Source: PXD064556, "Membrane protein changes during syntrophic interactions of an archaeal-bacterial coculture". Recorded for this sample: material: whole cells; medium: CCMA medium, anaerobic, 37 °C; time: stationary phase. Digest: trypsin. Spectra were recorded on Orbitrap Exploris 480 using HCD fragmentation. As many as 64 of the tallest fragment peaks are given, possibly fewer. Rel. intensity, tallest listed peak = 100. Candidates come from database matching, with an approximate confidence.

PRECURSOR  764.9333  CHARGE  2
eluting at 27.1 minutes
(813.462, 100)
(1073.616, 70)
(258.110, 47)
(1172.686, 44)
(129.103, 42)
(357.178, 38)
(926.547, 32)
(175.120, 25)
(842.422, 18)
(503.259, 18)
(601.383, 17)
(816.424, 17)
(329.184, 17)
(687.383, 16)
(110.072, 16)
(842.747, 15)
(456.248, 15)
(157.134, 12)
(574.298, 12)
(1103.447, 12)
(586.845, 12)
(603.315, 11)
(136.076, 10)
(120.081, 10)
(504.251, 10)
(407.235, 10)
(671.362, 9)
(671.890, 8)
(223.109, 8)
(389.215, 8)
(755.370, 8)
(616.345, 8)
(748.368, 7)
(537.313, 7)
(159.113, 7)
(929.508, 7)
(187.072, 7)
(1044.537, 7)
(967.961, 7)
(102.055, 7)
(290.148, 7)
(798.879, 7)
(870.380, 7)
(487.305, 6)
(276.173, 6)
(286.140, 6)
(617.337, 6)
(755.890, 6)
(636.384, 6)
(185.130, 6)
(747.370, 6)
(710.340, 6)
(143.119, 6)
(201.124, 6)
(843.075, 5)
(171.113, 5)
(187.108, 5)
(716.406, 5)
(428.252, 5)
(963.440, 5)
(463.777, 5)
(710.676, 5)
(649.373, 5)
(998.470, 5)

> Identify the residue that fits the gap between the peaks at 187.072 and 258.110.
Observed 71.038, residue mass 71.037, matched to alanine (A).

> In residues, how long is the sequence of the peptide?
14 residues long.

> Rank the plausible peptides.
ADAVVFLPDKNLAR (0.99)

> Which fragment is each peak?
120.081 is imm(F), 143.119 is int AV-CO, 157.134 is int LA-CO, 171.113 is int AV, 175.120 is y1, 185.130 is int LA, 187.072 is b2, 258.110 is b3, 286.140 is int DAV, 329.184 is a4, 357.178 is b4, 407.235 is y7++, 428.252 is a5, 456.248 is b5, 463.777 is y8++, 537.313 is y9++, 586.845 is y10++, 601.383 is y5, 603.315 is b6, 636.384 is y11++, 716.406 is b7, 813.462 is b8, 926.547 is y8, 1073.616 is y9, 1172.686 is y10

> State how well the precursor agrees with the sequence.
That is an error of +7.3 ppm, since the calculated m/z is 764.9277.

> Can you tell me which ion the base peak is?
m/z 813.462, ion b8, the first 8 residues (ADAVVFLP), charge 1+.